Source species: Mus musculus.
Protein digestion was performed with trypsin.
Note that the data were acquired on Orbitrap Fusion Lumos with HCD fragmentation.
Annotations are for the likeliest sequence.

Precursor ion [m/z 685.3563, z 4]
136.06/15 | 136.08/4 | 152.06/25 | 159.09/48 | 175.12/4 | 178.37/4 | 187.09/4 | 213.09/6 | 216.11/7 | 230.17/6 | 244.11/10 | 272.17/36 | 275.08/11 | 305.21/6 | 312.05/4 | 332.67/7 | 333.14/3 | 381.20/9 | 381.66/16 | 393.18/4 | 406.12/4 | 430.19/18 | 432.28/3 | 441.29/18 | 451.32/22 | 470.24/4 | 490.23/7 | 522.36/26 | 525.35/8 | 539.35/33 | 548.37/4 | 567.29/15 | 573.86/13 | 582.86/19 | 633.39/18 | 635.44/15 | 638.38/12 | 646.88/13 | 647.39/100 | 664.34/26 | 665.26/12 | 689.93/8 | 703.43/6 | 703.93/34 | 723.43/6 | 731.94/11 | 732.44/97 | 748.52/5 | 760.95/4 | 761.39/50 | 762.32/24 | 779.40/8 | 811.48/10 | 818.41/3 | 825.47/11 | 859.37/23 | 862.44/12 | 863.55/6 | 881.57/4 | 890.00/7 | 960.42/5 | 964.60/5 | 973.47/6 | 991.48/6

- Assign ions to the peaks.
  {"159.09": "W immonium", "175.12": "y(1)", "216.11": "internal-GW-CO", "244.11": "internal-GW", "272.17": "y(2)", "305.21": "intact tag", "332.67": "y(6)-H3PO4++", "333.14": "y(5)++", "381.20": "y(7)-H3PO4++", "381.66": "y(6)++", "430.19": "y(7)++", "432.28": "b(3)-H2O++", "441.29": "b(3)++", "470.24": "y(4)-H3PO4", "539.35": "b(5)++", "567.29": "y(5)-H3PO4", "573.86": "b(6)-H2O++", "582.86": "b(6)++", "638.38": "b(7)-H2O++", "647.39": "b(7)++", "664.34": "y(6)-H3PO4", "665.26": "y(5)", "703.93": "b(8)++", "723.43": "b(9)-H2O++", "732.44": "b(9)++", "761.39": "y(7)-H3PO4", "762.32": "y(6)", "825.47": "b(10)++", "859.37": "y(7)", "862.44": "y(8)-H3PO4", "863.55": "b(3)-H2O", "881.57": "b(3)", "890.00": "b(11)++", "960.42": "y(8)", "991.48": "y(9)-H3PO4"}

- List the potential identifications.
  {"[+304.2071]-K[+304.2071]GSPVSEIGWETPPPES[+79.9663]PR": "99%"}

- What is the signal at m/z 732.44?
  The ion b(9)++ gives the peak at m/z 732.44; it corresponds to the first 9 residues (KGSPVSEIG), charge 2+.

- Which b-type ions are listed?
  b3, b5, b6, b7, b8, b9, b10 and b11.

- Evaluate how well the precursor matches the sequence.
  The calculated value is m/z 685.3566, and the resulting error is -0.5 ppm.

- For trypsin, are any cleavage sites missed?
  The sequence shows 1: after K1.